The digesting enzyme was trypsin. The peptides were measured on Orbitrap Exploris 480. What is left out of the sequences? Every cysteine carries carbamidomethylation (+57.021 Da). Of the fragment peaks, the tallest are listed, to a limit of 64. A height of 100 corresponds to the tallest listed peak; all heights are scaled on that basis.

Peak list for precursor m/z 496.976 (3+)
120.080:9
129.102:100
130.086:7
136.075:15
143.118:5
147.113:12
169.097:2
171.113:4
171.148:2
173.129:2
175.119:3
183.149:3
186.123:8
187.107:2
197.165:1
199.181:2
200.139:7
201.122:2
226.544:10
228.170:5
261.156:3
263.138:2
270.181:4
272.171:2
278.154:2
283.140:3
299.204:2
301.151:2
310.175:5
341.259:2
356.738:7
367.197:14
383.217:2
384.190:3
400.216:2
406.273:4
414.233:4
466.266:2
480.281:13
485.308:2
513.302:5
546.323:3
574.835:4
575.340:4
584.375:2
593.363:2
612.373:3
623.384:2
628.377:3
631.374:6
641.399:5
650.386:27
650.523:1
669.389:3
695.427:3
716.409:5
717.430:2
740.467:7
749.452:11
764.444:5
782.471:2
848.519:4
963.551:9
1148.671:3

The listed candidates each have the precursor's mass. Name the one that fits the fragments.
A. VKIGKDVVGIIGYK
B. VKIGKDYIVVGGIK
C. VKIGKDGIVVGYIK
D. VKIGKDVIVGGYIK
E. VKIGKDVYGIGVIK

Candidate A. Match counts for b and y ions: 18 for A, 11 for B, 12 for C, 14 for D and 13 for E.

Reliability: 99%
Peak annotations:
mz,ion
129.102,y(1)-H2O
650.386,y(6)
136.075,Imm-Y
367.197,y(3)
480.281,y(4)
147.113,y(1)
749.452,y(7)
963.551,y(9)
740.467,b(7)
130.086,y(1)-NH3
631.374,y(12)^2
641.399,b(6)
228.170,b(2)
310.175,y(2)
414.233,internal IGKD
848.519,y(8)
575.340,y(11)^2+i
270.181,internal VGI
574.835,y(11)^2
695.427,y(13)^2
1148.671,y(11)
546.323,y(10)^2
299.204,internal KIG
593.363,y(5)
623.384,b(6)-H2O
301.151,internal GKD
400.216,internal GKDV
341.259,b(3)